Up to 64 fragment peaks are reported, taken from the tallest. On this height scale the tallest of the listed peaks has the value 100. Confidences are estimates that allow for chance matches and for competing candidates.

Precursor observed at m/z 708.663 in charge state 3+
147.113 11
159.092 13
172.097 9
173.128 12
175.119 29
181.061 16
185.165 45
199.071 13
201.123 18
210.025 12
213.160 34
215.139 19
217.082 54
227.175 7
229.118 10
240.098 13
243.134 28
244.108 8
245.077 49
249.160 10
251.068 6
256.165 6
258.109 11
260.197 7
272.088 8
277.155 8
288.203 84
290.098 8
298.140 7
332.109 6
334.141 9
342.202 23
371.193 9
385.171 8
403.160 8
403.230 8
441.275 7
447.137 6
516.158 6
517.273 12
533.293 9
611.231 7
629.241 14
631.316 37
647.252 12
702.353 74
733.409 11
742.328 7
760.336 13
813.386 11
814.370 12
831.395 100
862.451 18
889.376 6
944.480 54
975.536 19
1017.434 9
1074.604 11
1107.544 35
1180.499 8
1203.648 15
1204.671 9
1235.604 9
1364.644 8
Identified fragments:
m/z 175.119: y1 +R
m/z 288.203: y2 +I
m/z 403.230: y3 +D
m/z 517.273: y4 +N
m/z 631.316: y5 +N
m/z 702.353: y6 +A
m/z 831.395: y7 +E
m/z 944.480: y8 +L
m/z 1107.544: y9 +Y
m/z 1235.604: y10 +Q
m/z 1364.644: y11 +E
m/z 245.077: b2 +DE
m/z 332.109: b3 +S
m/z 447.137: b4 +D
m/z 647.252: b6 +SL
m/z 760.336: b7 +L
m/z 889.376: b8 +E
m/z 1017.434: b9 +Q
m/z 1180.499: b10 +Y
m/z 813.386: y7-H2O
m/z 814.370: y7-NH3
m/z 516.158: b5-H2O
m/z 629.241: b6-H2O
m/z 742.328: b7-H2O
m/z 217.082: a2
m/z 173.128: int(SL-CO)
m/z 201.123: int(SL)
m/z 215.139: int(LE-CO)
m/z 227.175: int(LL)
m/z 229.118: int(DI)
m/z 240.098: int(EQ-H2O)
m/z 243.134: int(LE)
m/z 249.160: int(YL-CO)
m/z 258.109: int(EQ)
m/z 272.088: int(SDS-H2O)
m/z 277.155: int(YL)
m/z 290.098: int(SDS)
m/z 371.193: int(LEQ)
Best match: DESDSLLEQYLEANNDIR 0.99
Elemental formula: C88H138N24O37 | Calculated monoisotopic mass: 2122.9655 Da | Matched intensity: 71% | Cleavages seen: 15 of 17 | Source protein: Protein disulfide-isomerase (PLOB_00028310, A0ABN8NWA0) | Observed mass: 2122.967 Da | Stretches of unproven order: D1-E2, S5-L6

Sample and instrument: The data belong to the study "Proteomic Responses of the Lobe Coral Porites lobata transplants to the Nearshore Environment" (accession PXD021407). The biological source of the sample is Porites lobata. Sample conditions: material: coral fragment; extract: host S9 post-mitochondrial protein fraction, tryptic digest. Proteins were cut into peptides with trypsin. The instrument in this experiment was Q Exactive; ions were fragmented by HCD.